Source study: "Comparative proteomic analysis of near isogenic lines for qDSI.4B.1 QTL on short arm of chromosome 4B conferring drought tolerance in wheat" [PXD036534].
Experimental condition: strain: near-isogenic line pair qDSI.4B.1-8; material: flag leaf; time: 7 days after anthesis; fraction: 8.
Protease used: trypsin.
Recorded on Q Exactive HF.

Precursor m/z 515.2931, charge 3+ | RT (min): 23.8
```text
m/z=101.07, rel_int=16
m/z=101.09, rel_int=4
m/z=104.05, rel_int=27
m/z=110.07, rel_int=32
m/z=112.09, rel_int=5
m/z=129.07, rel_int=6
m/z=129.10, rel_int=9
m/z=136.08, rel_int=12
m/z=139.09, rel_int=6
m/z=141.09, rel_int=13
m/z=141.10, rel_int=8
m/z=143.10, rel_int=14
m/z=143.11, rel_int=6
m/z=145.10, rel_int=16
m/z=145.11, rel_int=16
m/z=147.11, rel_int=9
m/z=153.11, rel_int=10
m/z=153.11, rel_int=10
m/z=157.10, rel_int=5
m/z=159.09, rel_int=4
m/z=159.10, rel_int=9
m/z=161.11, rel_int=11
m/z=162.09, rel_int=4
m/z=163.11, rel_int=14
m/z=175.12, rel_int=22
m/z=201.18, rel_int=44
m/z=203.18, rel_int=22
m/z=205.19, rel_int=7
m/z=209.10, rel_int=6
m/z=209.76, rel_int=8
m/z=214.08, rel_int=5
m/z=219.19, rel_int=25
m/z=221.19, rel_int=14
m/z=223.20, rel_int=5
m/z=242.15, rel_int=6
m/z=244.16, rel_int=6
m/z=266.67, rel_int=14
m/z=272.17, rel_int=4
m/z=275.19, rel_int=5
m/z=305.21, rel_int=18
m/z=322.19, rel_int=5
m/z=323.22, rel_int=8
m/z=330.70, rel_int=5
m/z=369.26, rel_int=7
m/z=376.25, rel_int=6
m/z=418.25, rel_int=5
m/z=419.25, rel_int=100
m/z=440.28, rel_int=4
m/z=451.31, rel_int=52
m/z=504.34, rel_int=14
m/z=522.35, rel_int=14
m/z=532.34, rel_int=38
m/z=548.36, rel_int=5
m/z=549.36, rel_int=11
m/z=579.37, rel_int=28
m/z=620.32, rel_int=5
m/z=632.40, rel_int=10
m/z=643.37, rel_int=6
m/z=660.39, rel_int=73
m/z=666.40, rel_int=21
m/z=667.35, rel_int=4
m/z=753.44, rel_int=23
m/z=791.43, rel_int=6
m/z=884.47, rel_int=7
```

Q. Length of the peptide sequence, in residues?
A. It contains 9 residues.

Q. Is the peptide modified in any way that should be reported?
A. Yes, this peptide has an iTRAQ 8-plex tag on the N-terminus and an iTRAQ 8-plex tag on K9.

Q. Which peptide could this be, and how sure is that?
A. (itraq8)-NLQMSSGAK(itraq8) (very high)

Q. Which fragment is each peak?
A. imm Q 101.07, imm M 104.05, int. GA 129.07, int. LQ 242.15, intact tag 305.21, b1 419.25, y1 451.31, a2 504.34, y2 522.35, b2 532.34, y3 579.37, a3 632.40, b3-NH3 643.37, b3 660.39, y4 666.40, y5 753.44, b4 791.43, y6 884.47